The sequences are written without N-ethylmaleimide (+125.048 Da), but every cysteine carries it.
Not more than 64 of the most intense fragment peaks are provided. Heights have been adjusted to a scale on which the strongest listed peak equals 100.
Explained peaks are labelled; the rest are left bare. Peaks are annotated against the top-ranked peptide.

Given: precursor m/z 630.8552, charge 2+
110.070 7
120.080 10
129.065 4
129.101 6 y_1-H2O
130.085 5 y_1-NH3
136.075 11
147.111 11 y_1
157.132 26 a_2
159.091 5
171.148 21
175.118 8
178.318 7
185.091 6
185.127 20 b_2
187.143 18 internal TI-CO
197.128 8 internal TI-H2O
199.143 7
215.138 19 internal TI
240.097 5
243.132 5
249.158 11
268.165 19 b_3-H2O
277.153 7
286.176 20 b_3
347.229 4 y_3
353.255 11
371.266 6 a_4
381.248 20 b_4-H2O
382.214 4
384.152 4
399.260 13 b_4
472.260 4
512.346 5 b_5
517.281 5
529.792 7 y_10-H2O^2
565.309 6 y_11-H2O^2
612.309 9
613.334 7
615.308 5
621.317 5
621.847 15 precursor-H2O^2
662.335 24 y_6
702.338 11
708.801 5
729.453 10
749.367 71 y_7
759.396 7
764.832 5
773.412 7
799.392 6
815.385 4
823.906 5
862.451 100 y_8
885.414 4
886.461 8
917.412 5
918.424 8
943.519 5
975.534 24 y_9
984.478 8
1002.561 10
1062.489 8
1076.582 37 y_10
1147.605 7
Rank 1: LATILSGEESIK - firm
Calculated mass: 1259.6973 Da
Precursor error: -1.1 ppm
Intensity explained: 63%
Backbone bonds with an ion: 7 of 11
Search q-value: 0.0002
Residues the ladder does not order: L1-A2, G7-E9, S10-I11

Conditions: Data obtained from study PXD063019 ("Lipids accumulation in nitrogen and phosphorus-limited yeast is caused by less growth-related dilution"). Organisms in this study: Yarrowia lipolytica and Rhodotorula toruloides. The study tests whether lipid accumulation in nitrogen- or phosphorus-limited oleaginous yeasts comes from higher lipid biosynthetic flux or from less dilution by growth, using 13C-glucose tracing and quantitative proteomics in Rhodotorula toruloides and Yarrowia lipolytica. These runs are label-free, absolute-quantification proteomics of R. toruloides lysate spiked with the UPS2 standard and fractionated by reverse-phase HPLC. Sample conditions: strain: IFO0880; material: cells; method: label-free data-dependent acquisition, Orbitrap Fusion Lumos. Cleavage enzyme: trypsin. Fragmentation = HCD.